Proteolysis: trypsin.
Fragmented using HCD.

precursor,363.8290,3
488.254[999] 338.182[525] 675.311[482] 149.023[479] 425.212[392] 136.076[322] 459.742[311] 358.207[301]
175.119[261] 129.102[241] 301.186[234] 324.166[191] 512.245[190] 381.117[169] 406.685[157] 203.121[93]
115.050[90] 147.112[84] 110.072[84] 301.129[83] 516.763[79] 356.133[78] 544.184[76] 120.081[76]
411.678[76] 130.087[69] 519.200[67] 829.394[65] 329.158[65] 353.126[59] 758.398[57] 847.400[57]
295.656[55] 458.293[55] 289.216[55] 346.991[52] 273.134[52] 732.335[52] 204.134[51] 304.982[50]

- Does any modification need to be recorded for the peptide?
  No, nothing to report.

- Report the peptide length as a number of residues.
  Peptide length = 8 residues.

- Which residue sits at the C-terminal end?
  Arginine, symbol R.

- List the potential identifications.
  NYHYSSYR
Confidence: almost certain

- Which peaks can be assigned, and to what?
  imm H (110.072); imm Y (136.076); y1 (175.119); y2 (338.182); y6^2+ (406.685); y3 (425.212); y4 (512.245); y5 (675.311)

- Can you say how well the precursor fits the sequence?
  m/z calculated: 363.8298. Resulting error: -2.2 ppm.